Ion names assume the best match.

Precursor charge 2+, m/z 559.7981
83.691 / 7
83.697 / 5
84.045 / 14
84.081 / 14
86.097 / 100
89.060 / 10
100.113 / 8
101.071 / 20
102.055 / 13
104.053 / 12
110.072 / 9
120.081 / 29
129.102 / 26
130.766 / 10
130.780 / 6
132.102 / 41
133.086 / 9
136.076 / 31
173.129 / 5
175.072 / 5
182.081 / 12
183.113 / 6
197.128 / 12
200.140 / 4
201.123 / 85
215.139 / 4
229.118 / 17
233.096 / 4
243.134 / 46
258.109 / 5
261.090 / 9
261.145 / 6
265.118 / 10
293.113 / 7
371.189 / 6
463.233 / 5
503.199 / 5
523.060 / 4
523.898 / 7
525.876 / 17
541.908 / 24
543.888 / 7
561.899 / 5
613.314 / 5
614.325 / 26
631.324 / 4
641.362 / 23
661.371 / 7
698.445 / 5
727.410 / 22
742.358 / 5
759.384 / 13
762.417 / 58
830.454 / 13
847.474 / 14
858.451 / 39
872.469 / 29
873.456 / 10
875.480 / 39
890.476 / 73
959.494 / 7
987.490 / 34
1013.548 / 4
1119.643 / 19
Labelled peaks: 132.102 y1, 261.145 y2, 661.371 y5, 762.417 y6, 890.476 y7, 229.118 b2, 614.325 b5, 727.410 b6, 858.451 b7, 987.490 b8, 243.134 y2-18, 872.469 y7-18, 873.456 y7-17, 201.123 a2, 830.454 a7, 959.494 a8, 233.096 ME-28 internal, 261.090 ME internal, 84.045 E-18 immonium, 86.097 L/I immonium, 101.071 Q immonium, 102.055 E immonium, 104.053 M immonium
Shortlist:
* DLQTRIMEL (near certain)
PTMs: none; Molecular formula: C47H83N13O16S; Calculated mass: 1117.5801 Da; Matched intensity: 61%; Bonds covered: 7 of 8; Protein's organism: Homo sapiens; Neutral mass: 1117.582 Da; Stretches of unproven order: D1-L2

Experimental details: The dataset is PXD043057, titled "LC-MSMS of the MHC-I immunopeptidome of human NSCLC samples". In terms of species, the sample is from Homo sapiens. Sample details: material: lung tumor tissue; clinical group: non-small cell lung carcinoma; extract: MHC class I immunoprecipitation (W6/32), eluted peptides. Which protease was used? None; the peptides were measured undigested. Instrument used: orbitrap.